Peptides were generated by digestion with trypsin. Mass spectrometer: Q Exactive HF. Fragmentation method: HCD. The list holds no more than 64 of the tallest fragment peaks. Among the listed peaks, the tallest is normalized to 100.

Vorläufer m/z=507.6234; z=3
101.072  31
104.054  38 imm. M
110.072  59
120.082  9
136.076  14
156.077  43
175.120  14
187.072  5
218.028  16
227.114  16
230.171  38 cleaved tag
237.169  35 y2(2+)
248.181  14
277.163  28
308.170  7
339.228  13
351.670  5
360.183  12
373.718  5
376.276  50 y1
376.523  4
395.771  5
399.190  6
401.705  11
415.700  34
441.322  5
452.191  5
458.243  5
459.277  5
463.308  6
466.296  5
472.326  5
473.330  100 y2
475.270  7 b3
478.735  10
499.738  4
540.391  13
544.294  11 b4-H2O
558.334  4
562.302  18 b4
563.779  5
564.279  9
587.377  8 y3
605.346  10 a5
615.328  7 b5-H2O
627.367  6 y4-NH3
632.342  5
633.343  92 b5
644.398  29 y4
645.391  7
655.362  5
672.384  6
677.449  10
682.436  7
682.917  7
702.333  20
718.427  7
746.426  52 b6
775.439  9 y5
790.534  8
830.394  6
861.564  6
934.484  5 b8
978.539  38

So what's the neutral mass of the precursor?
Neutral mass: 1519.848 Da; formula: (m/z − 1.00728) × 3.

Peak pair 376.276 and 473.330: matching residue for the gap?
Difference 97.054, in line with proline (P) (residue mass 97.053).

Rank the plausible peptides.
[TMT6plex]-SSASAIMGNPK[TMT6plex] [secure]

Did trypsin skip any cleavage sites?
No missed cleavages.